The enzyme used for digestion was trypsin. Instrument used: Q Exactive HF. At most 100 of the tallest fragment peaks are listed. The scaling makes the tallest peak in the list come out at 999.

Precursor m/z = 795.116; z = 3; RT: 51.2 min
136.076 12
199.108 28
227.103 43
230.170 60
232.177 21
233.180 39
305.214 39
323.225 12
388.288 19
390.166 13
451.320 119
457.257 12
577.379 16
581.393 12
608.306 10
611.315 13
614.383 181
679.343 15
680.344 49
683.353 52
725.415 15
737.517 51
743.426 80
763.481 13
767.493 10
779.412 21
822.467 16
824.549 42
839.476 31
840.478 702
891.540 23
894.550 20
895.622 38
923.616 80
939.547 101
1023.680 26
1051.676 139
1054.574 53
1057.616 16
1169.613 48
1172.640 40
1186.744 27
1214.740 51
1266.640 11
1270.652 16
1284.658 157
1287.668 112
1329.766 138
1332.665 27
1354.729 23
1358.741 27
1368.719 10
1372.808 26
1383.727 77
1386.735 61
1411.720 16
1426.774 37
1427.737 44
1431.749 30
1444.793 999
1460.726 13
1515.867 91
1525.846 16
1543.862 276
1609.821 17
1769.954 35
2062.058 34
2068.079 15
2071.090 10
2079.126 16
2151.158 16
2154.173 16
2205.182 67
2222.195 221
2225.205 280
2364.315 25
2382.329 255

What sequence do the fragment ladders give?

From precursor m/z 795.116 and charge 3+, the neutral mass comes to 2382.326 Da.

Starting from water plus a proton (19.018), the y series reads from the C-terminus:
y1 451.320: +432.302 = K(+304.21)
y2 614.383: +163.063 = Y
y3 743.426: +129.043 = E
y4 840.478: +97.052 = P
y5 939.547: +99.069 = V
y6 1054.574: +115.027 = D
y8 1332.665: +278.091 = a mass that would fit D + Y, or F + M, or M + M(+15.99)
y9 1460.726: +128.061 = Q
Gap between the last y ion and the whole peptide (MH+): 922.61 = a mass that would fit K(+304.21) + W, after taking off the terminal +304.21

Start at 1.007 (a proton) and follow the b series from the N-terminus:
b1 737.517: +736.510 = K(+304.21) with the terminal +304.21
b2 824.549: +87.032 = S
b3 923.616: +99.067 = V
b4 1051.676: +128.060 = Q
b5 1214.740: +163.064 = Y
b6 1329.766: +115.026 = D
b7 1444.793: +115.027 = D
b8 1543.862: +99.069 = V
b10 1769.954: +226.092 = a mass that would fit E + P
Spacing between the final b ion and MH+ minus water: 595.37 = a mass that would fit K(+304.21) + Y

[+304.2071]-K[+304.2071]SVQYDDVPEYK[+304.2071], calculated mass 2382.325 Da, is the peptide that was matched.

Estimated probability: 0.99
Ion assignments:
* 1444.793 = b7
* 840.478 = y4
* 1543.862 = b8
* 614.383 = y2
* 1051.676 = b4
* 1329.766 = b6
* 451.320 = y1
* 939.547 = y5
* 1515.867 = a8
* 743.426 = y3
* 923.616 = b3
* 1054.574 = y6
* 1214.740 = b5
* 737.517 = b1
* 227.103 = int(PE)
* 824.549 = b2
* 305.214 = intact tag
* 895.622 = a3
* 1426.774 = b7-H2O
* 1769.954 = b10
* 199.108 = int(PE-CO)
* 1186.744 = a5
* 1332.665 = y8
* 1023.680 = a4
* 822.467 = y4-H2O
* 1525.846 = b8-H2O
* 725.415 = y3-H2O
* 1460.726 = y9
* 390.166 = int(PEY)
* 136.076 = imm Y